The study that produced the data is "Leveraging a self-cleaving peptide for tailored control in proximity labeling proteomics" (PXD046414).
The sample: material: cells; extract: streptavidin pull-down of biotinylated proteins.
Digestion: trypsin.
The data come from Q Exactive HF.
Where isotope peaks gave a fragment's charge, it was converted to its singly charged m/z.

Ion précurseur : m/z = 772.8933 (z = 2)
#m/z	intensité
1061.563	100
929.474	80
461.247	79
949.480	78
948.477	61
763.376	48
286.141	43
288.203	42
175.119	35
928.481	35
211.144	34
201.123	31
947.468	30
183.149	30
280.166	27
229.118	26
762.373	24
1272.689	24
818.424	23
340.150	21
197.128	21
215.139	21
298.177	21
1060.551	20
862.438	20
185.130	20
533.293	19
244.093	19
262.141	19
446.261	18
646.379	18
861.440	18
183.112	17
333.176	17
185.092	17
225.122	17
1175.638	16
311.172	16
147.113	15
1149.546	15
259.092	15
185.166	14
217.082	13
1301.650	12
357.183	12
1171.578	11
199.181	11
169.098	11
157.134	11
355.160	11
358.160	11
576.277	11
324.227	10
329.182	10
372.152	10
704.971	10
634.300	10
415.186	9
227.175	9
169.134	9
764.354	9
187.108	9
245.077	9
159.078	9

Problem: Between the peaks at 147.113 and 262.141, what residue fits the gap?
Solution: A residue mass of 115.027, that of aspartate (D), matches the observed gap of 115.028.

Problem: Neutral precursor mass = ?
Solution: 1543.772 Da, from (m/z − 1.00728) × 2.

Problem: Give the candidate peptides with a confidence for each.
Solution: LDGAQLEGDLSLADK
Confidence: 99%
Other contenders: none found

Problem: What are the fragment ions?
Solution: {"y1": 147.113, "y2": 262.141, "y3": 333.176, "y4": 446.261, "y5": 533.293, "y6": 646.379, "y8": 818.424, "y9": 947.468, "y10": 1060.551, "b2": 229.118, "b3": 286.141, "y11-NH3": 1171.578, "a2": 201.123, "int DGA": 244.093, "int DGAQ": 372.152}

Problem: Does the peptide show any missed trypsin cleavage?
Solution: Zero.

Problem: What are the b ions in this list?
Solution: b2 and b3.